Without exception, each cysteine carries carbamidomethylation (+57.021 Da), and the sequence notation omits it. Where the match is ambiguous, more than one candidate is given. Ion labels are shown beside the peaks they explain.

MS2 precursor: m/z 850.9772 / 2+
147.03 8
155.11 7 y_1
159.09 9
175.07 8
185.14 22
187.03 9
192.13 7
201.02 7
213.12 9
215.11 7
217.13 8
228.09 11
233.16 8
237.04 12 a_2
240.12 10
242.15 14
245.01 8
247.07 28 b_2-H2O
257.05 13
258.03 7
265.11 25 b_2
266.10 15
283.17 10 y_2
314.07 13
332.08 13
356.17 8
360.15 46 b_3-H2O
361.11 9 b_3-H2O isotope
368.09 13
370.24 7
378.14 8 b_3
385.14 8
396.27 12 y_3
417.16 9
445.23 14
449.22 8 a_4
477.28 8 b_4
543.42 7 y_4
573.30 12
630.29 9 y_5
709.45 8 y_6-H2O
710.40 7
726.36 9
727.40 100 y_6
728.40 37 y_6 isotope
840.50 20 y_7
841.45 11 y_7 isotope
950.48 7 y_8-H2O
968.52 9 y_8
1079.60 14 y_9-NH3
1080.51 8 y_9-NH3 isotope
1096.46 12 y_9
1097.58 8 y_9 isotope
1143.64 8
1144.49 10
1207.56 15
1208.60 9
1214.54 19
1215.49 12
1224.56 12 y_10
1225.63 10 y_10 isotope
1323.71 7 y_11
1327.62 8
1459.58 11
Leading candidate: YTIVQQQIPSFLQK[Label:13C(6)15N(2)], probability 99%
PTMs: a heavy SILAC label on K14
Calculated mass: 1699.9389 Da
Matched intensity: 54%
Bond coverage: 12 of 13
Source protein: Gamma-tubulin complex component 2 (TUBGCP2, Q9BSJ2)
Residues: 432-445
Protein's organism: Homo sapiens
Precursor neutral mass: 1699.940 Da

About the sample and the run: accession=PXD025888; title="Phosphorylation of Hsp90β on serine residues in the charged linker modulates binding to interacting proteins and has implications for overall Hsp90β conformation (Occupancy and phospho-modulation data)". Sample source (organism): Homo sapiens. The mass spectrometer used for acquisition was Orbitrap Fusion. Fragment m/z values are accurate only to about 0.5.